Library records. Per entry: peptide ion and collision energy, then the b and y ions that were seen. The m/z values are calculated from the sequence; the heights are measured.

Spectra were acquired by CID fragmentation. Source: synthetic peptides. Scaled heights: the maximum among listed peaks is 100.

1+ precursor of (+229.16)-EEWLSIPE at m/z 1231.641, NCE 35
488.255 | 4 b2; 674.335 | 7 b3; 787.419 | 18 b4; 874.451 | 38 b5; 987.535 | 100 b6;
1084.588 | 2 b7

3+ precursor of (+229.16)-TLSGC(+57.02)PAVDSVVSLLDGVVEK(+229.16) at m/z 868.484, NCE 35
331.218 | 2 b1; 352.231 | 5 y4²⁺; 376.276 | 44 y1; 444.302 | 11 b2; 505.318 | 75 y2;
531.334 | 4 b3; 588.355 | 5 b4; 594.855 | 4 y9²⁺; 604.387 | 100 y3; 644.390 | 7 y10²⁺;
693.924 | 2 y11²⁺; 703.455 | 12 y4; 737.440 | 11 y12²⁺; 748.386 | 23 b5; 760.477 | 49 y5;
794.953 | 5 y13²⁺; 844.488 | 9 y14²⁺; 845.439 | 16 b6; 875.504 | 18 y6; 916.476 | 9 b7;
928.533 | 7 y16²⁺; 988.588 | 32 y7; 1008.548 | 2 y17²⁺; 1015.544 | 21 b8; 1080.575 | 9 y19²⁺;
1101.672 | 7 y8; 1130.571 | 5 b9; 1188.704 | 9 y9; 1217.603 | 2 b10; 1287.772 | 4 y10;
1316.672 | 14 b11; 1415.740 | 26 b12; 1502.772 | 4 b13; 1615.856 | 4 b14

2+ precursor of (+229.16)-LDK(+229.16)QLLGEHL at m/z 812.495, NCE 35
269.161 | 7 y2; 343.254 | 5 b1; 398.203 | 12 y3; 455.225 | 8 y4; 458.281 | 35 b2;
528.845 | 9 b5²⁺; 568.309 | 11 y5; 583.858 | 6 y8²⁺; 585.387 | 13 b6²⁺; 613.897 | 11 b7²⁺;
641.372 | 3 y9²⁺; 678.419 | 73 b8²⁺; 681.393 | 35 y6; 746.948 | 100 b9²⁺; 815.539 | 2 b3;
943.598 | 9 b4; 1056.682 | 13 b5; 1166.709 | 29 y8; 1169.766 | 20 b6; 1226.787 | 7 b7;
1281.736 | 3 y9; 1355.830 | 22 b8

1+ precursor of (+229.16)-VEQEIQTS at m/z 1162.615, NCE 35
329.239 | 1 b1; 458.281 | 14 b2; 586.340 | 17 b3; 715.382 | 77 b4; 828.466 | 74 b5;
834.384 | 1 y7; 956.525 | 100 b6; 1057.573 | 65 b7

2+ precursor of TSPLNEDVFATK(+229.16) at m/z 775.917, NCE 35
376.276 | 13 y1; 477.323 | 13 y2; 548.361 | 14 y3; 576.809 | 5 y8²⁺; 633.351 | 1 y9²⁺;
642.309 | 2 b6; 681.877 | 100 y10²⁺; 695.429 | 25 y4; 725.393 | 2 y11²⁺; 757.336 | 2 b7;
794.497 | 5 y5; 856.405 | 7 b8; 909.524 | 7 y6; 1003.473 | 4 b9; 1038.567 | 5 y7;
1074.510 | 4 b10; 1152.610 | 4 y8; 1175.558 | 2 b11

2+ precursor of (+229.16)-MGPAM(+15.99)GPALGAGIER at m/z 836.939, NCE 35
304.162 | 2 y2; 358.208 | 8 y7²⁺; 361.211 | 59 b1; 393.727 | 4 y8²⁺; 417.246 | 6 y3;
418.232 | 41 b2; 442.253 | 5 y9²⁺; 474.267 | 20 y4; 515.285 | 10 b3; 544.282 | 7 y11²⁺;
545.304 | 17 y5; 579.800 | 3 y12²⁺; 586.322 | 42 b4; 602.326 | 54 y6; 628.327 | 11 y13²⁺;
656.838 | 17 y14²⁺; 715.410 | 23 y7; 733.357 | 47 b5; 786.447 | 100 y8; 790.379 | 24 b6;
883.500 | 33 y9; 887.432 | 69 b7; 940.521 | 67 y10; 958.469 | 29 b8; 1071.553 | 37 b9;
1087.556 | 22 y11; 1128.574 | 13 b10; 1158.594 | 8 y12; 1199.611 | 23 b11; 1255.646 | 36 y13;
1256.633 | 21 b12; 1312.668 | 93 y14; 1369.717 | 11 b13; 1498.760 | 66 b14

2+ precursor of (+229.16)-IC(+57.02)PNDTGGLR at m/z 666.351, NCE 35
343.254 | 13 b1; 402.246 | 1 y4; 503.285 | 100 b2; 600.338 | 2 b3; 618.321 | 4 y6;
714.381 | 3 b4; 732.363 | 3 y7; 829.408 | 95 b5; 930.455 | 3 b6; 987.477 | 3 b7;
989.447 | 21 y9; 1044.498 | 6 b8; 1157.582 | 6 b9

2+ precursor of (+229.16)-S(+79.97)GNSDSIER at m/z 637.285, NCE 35
252.642 | 1 y4²⁺; 304.162 | 6 y2; 397.169 | 17 b1; 417.246 | 4 y3; 439.204 | 2 y8²⁺;
454.190 | 2 b2; 504.278 | 100 y4; 568.233 | 8 b3; 619.305 | 93 y5; 655.265 | 4 b4;
706.337 | 11 y6; 770.292 | 47 b5; 820.380 | 2 y7; 857.324 | 3 b6; 877.401 | 32 y8;
970.408 | 2 b7; 1099.451 | 18 b8

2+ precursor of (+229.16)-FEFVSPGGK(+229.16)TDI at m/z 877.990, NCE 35
377.239 | 5 b1; 506.281 | 14 b2; 551.819 | 1 y9²⁺; 625.353 | 4 y10²⁺; 653.350 | 21 b3;
689.874 | 2 y11²⁺; 704.405 | 9 b9²⁺; 705.434 | 4 y4; 752.418 | 29 b4; 754.929 | 11 b10²⁺;
762.456 | 7 y5; 812.443 | 100 b11²⁺; 819.477 | 9 y6; 839.450 | 22 b5; 916.530 | 27 y7;
993.524 | 2 b7; 1003.562 | 25 y8; 1050.546 | 1 b8; 1102.631 | 8 y9; 1249.699 | 11 y10;
1378.742 | 5 y11

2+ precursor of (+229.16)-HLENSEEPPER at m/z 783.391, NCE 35
367.229 | 12 b1; 401.214 | 1 y3; 480.313 | 13 b2; 498.267 | 91 y4; 583.288 | 1 b8²⁺;
609.356 | 15 b3; 627.310 | 11 y5; 696.336 | 2 b10²⁺; 723.399 | 9 b4; 756.352 | 5 y6;
810.431 | 4 b5; 843.384 | 3 y7; 939.473 | 24 b6; 957.427 | 13 y8; 1068.516 | 100 b7;
1086.470 | 12 y9; 1165.569 | 2 b8; 1199.554 | 17 y10; 1391.664 | 5 b10

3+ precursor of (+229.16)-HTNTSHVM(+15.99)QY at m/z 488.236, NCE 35
182.081 | 8 y1; 234.642 | 1 b2²⁺; 291.664 | 12 b3²⁺; 310.140 | 5 y2; 342.187 | 3 b4²⁺;
367.229 | 6 b1; 385.703 | 10 b5²⁺; 390.671 | 7 y6²⁺; 441.195 | 2 y7²⁺; 454.233 | 13 b6²⁺;
457.175 | 13 y3; 468.277 | 3 b2; 503.767 | 11 b7²⁺; 548.740 | 2 y9²⁺; 556.244 | 1 y4;
577.285 | 32 b8²⁺; 641.314 | 100 b9²⁺; 881.382 | 1 y7